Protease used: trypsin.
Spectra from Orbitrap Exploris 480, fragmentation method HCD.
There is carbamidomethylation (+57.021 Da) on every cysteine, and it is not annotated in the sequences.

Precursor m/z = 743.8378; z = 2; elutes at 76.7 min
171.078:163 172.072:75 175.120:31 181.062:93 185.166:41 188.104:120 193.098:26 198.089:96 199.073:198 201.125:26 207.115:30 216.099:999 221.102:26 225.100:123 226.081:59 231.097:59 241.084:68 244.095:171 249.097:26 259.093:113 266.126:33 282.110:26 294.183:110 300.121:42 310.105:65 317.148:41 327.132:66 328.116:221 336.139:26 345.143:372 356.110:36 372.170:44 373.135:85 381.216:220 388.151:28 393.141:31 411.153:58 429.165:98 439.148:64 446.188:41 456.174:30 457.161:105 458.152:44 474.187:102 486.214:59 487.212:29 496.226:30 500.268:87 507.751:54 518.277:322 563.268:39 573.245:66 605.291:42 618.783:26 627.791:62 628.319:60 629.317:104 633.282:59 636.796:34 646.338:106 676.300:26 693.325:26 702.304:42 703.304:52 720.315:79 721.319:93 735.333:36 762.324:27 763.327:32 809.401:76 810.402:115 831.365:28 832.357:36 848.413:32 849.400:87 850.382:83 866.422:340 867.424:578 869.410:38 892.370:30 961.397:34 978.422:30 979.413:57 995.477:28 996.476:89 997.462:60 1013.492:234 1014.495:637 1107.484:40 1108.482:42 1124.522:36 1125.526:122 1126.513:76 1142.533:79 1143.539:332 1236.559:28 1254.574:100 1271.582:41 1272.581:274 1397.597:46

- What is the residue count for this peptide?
  12 amino acid residues.

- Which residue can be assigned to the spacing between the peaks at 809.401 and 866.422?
  The difference is 57.021, which corresponds to glycine (G), residue mass 57.021.

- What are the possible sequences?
  1) TNEEFGYQHSFK (confidence 0.99)

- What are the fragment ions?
  y2 at 294.183; y3 at 381.216; y4 at 518.277; y5 at 646.338; y6 at 809.401; y7 at 866.422; y8 at 1013.492; y9 at 1142.533; y10 at 1271.582; b2 at 216.099; b3 at 345.143; b4 at 474.187; y4-H2O at 500.268; y5-H2O at 628.319; y7-H2O at 848.413; y7-NH3 at 849.400; y8-H2O at 995.477; y9-H2O at 1124.522; b2-H2O at 198.089; b2-NH3 at 199.073; b3-H2O at 327.132; b3-NH3 at 328.116; b4-H2O at 456.174; b4-NH3 at 457.161; a2 at 188.104; a3 at 317.148; HS internal at 225.100; EE-H2O internal at 241.084; NE internal at 244.095; EE internal at 259.093; QH internal at 266.126; HSF internal at 372.170; GYQH internal at 486.214; FGYQ internal at 496.226

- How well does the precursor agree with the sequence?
  Calculation gives m/z 743.8335, hence an error of +5.8 ppm.

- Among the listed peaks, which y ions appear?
  y2, y3, y4, y5, y6, y7, y8, y9 and y10.